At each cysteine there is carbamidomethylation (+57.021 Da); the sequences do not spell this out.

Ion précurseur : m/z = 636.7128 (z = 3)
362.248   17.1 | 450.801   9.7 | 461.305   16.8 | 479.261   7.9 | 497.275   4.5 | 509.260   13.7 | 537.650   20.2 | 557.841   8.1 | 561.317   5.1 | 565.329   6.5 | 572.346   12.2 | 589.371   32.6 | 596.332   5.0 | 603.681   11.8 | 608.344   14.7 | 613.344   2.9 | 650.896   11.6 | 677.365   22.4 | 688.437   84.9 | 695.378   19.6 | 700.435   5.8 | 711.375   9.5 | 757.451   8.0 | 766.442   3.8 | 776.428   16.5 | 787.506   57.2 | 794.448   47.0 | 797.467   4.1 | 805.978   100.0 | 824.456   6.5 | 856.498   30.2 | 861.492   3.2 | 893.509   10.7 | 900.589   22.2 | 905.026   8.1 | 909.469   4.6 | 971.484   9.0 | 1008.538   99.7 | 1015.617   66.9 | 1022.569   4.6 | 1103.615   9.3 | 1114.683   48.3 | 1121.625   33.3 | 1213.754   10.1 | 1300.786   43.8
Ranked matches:
1. VPTPNVSVVDLVVQVSKK [firm, 99%]
Mods: none; Chemical formula: C86H150N22O26; Calculated mass: 1907.1092 Da; Precursor mass error: +3.9 ppm; Precursor neutral mass: 1907.117 Da
Ions assigned:
362.248   17.1 n/a | 450.801   9.7 y8²⁺ | 461.305   16.8 y4 | 479.261   7.9 n/a | 497.275   4.5 internal-PNVSV | 509.260   13.7 n/a | 537.650   20.2 n/a | 557.841   8.1 y10²⁺ | 561.317   5.1 n/a | 565.329   6.5 n/a | 572.346   12.2 y5-NH3 | 589.371   32.6 y5 | 596.332   5.0 n/a | 603.681   11.8 n/a | 608.344   14.7 b6 | 613.344   2.9 n/a | 650.896   11.6 y12²⁺ | 677.365   22.4 b7-H2O | 688.437   84.9 y6 | 695.378   19.6 b7 | 700.435   5.8 y13²⁺ | 711.375   9.5 n/a | 757.451   8.0 y14²⁺ | 766.442   3.8 a8 | 776.428   16.5 b8-H2O | 787.506   57.2 y7 | 794.448   47.0 b8 | 797.467   4.1 y15-NH3²⁺ | 805.978   100.0 y15²⁺ | 824.456   6.5 n/a | 856.498   30.2 y16²⁺ | 861.492   3.2 n/a | 893.509   10.7 b9 | 900.589   22.2 y8 | 905.026   8.1 y17²⁺ | 909.469   4.6 n/a | 971.484   9.0 n/a | 1008.538   99.7 b10 | 1015.617   66.9 y9 | 1022.569   4.6 n/a | 1103.615   9.3 b11-H2O | 1114.683   48.3 y10 | 1121.625   33.3 b11 | 1213.754   10.1 y11 | 1300.786   43.8 y12

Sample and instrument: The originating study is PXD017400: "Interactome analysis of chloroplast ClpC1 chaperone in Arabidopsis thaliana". The biological source of the sample is Arabidopsis thaliana. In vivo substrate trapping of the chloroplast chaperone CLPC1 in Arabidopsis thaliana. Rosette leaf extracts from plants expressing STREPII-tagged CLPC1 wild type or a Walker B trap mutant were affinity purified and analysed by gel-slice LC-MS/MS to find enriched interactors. Sample conditions: material: rosette leaf, StrepTactin affinity eluate. Proteins were proteolysed with trypsin. The mass spectrometer was Q Exactive.